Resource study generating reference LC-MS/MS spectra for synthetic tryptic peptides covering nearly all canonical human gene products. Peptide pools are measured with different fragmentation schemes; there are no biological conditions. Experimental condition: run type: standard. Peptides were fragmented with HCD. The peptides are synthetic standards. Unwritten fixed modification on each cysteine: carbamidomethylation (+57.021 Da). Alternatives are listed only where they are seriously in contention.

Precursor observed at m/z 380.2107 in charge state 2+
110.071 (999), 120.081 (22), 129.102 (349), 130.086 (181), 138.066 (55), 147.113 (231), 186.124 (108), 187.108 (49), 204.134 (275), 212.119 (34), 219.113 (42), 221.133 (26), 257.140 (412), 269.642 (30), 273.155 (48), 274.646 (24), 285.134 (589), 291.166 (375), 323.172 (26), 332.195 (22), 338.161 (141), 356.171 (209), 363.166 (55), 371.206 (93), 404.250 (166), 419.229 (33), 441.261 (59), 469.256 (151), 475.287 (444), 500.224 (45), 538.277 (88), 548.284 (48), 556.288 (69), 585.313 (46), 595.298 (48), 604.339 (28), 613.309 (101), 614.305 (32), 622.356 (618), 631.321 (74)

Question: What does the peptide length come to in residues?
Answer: 7 residues.

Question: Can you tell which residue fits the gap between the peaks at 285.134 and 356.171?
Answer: The two peaks differ by 71.037; this matches alanine (A), residue mass 71.037.

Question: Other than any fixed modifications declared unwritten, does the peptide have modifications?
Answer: No reportable modification.

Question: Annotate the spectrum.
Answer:
m/z 147.11: y1
m/z 204.13: y2
m/z 291.17: y3
m/z 404.25: y4
m/z 475.29: y5
m/z 622.36: y6
m/z 285.13: b2
m/z 356.17: b3
m/z 469.26: b4
m/z 556.29: b5
m/z 613.31: b6
m/z 129.10: y1-18
m/z 130.09: y1-17
m/z 186.12: y2-18
m/z 187.11: y2-17
m/z 273.16: y3-18
m/z 604.34: y6-18
m/z 338.16: b3-18
m/z 538.28: b5-18
m/z 269.64: b5-18(2+)
m/z 595.30: b6-18
m/z 257.14: a2
m/z 441.26: a4
m/z 585.31: a6
m/z 371.21: parent-18(2+)
m/z 219.11: internal FA
m/z 332.20: internal FAI
m/z 419.23: internal FAIS
m/z 110.07: imm H
m/z 120.08: imm F

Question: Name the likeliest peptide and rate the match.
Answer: HFAISGK - 99%